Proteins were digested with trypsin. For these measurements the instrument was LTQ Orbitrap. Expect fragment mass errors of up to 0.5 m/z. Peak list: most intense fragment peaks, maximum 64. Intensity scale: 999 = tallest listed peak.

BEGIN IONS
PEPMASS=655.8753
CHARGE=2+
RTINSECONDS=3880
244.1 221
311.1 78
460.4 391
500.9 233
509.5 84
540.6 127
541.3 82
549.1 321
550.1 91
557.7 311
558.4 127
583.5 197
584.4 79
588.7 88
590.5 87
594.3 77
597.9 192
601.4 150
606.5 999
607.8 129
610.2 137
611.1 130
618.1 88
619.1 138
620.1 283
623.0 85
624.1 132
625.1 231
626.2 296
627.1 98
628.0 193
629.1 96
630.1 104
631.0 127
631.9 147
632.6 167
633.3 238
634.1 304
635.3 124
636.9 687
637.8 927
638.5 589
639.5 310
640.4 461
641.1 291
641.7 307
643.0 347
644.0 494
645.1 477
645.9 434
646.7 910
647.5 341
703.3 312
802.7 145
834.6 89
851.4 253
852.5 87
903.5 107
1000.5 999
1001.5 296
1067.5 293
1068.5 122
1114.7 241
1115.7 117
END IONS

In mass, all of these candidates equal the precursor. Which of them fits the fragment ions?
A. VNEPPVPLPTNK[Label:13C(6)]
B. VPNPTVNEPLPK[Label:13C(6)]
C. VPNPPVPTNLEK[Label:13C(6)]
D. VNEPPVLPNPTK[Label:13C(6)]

B, that is, VPNPTVNEPLPK[Label:13C(6)].

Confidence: firm, 99%
Labelled peaks: 311.1 (b3) | 460.4 (y4) | 500.9 (y9(2+)) | 557.7 (y10(2+)) | 606.5 (y11(2+)) | 646.7 (precursor-H2O(2+)) | 703.3 (y6) | 802.7 (y7) | 851.4 (b8) | 852.5 (b8 iso1) | 903.5 (y8) | 1000.5 (y9) | 1001.5 (y9 iso1) | 1114.7 (y10) | 1115.7 (y10 iso1)